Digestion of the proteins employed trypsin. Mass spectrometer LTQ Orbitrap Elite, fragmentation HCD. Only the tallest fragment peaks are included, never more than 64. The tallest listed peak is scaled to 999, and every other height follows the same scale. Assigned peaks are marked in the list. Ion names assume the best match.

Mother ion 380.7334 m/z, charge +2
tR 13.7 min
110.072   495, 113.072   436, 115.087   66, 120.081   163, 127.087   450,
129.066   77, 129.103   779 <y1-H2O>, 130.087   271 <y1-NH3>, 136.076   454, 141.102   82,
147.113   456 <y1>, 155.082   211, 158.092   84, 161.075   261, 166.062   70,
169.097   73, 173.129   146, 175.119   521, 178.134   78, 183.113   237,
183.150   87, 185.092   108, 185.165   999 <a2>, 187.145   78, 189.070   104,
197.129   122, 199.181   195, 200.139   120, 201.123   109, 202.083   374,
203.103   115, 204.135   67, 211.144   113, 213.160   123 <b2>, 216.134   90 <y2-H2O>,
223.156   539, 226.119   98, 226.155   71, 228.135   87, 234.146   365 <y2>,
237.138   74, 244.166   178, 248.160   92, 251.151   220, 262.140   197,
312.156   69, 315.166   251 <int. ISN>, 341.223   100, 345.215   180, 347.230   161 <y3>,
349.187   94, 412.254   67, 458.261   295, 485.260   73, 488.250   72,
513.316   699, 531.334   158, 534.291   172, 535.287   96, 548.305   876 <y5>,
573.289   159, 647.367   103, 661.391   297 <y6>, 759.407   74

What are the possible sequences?
1. VISNLSK (95%)

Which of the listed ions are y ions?
y1, y2, y3, y5 and y6.

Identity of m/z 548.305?
You are looking at y5 at m/z 548.305, which corresponds to the last 5 residues (SNLSK), charge 1+.